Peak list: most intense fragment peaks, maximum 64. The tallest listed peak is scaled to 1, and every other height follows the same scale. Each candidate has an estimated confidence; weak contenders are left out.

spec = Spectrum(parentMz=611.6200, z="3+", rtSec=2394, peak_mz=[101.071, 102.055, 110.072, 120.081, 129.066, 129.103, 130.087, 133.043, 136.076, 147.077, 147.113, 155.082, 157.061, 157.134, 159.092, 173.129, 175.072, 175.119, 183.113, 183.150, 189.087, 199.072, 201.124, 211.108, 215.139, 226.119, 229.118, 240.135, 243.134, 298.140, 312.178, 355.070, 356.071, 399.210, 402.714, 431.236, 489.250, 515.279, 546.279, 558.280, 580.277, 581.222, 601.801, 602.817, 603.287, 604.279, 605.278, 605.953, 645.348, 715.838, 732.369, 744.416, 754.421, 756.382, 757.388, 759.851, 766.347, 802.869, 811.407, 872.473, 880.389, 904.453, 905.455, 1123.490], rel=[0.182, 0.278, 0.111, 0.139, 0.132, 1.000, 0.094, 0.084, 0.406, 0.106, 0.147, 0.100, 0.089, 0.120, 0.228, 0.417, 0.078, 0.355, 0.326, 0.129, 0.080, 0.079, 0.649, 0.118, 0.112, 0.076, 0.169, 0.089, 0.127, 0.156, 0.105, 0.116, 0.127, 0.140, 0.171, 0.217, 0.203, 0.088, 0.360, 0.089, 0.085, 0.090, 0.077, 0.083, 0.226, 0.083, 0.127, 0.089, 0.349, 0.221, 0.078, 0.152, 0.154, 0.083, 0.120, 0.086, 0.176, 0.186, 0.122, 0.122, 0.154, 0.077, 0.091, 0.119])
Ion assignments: {"101.071": "imm. Q", "102.055": "a1", "110.072": "imm. H", "120.081": "imm. F", "175.119": "y1", "201.124": "a2", "211.108": "b2-H2O", "229.118": "b2", "298.140": "b3-H2O", "312.178": "y2", "399.210": "y3", "546.279": "y4", "558.280": "y9²⁺", "645.348": "y5", "715.838": "y12²⁺", "744.416": "y6", "802.869": "y14²⁺", "872.473": "y7"}
Possible sequences:
1. EVSSGEENEQVVFSHR: confident, 99%
PTMs: none; Calculated mass: 1831.8337 Da; Mass error: +2.5 ppm; Intensity explained: 35%; Observed mass: 1831.838 Da; Order taken from the database: E1-V2, G5-E7, N8-E9

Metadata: Taxonomy: Homo sapiens. Recorded for this sample: strain: K562; material: nuclear fraction; extract: total protein; method: nanoLC-MS/MS Q Exactive Plus, data-dependent. Fragmented by HCD.